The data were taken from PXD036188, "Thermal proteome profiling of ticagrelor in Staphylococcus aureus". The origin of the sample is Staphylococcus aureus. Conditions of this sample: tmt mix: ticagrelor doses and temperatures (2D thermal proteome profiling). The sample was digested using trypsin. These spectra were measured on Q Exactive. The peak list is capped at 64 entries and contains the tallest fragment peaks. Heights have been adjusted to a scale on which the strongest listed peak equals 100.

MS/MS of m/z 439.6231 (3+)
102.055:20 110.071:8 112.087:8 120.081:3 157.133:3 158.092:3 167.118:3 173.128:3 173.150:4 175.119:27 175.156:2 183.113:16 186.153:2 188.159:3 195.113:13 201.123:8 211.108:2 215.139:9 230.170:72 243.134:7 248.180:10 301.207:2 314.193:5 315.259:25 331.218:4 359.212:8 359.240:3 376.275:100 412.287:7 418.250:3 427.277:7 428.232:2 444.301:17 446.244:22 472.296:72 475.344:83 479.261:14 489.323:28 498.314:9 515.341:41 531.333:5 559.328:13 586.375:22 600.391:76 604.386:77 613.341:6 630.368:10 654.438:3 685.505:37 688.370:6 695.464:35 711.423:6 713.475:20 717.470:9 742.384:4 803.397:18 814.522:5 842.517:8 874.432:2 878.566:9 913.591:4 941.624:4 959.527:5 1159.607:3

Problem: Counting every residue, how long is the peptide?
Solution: A total of 7 residues.

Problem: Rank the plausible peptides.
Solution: IEK[TMT6plex]IEVK[TMT6plex] (prob. 0.98)

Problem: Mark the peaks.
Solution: 376.275 y1 | 475.344 y2 | 604.386 y3 | 600.391 b3 | 230.170 whole tag | 695.464 b4-H2O | 586.375 y3-H2O | 713.475 b4 | 102.055 E immonium | 717.470 y4 | 215.139 a2 | 842.517 b5 | 243.134 b2 | 814.522 a5 | 359.240 y4++

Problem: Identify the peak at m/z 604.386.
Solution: You are looking at y3 at m/z 604.386, which corresponds to the last 3 residues (EVK), charge 1+.

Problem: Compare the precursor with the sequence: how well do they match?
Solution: The calculated m/z equals 439.6233; accordingly, the error equals -0.5 ppm.

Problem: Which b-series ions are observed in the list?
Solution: b2, b3, b4 and b5.

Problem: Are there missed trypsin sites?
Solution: The count is 1, after K3.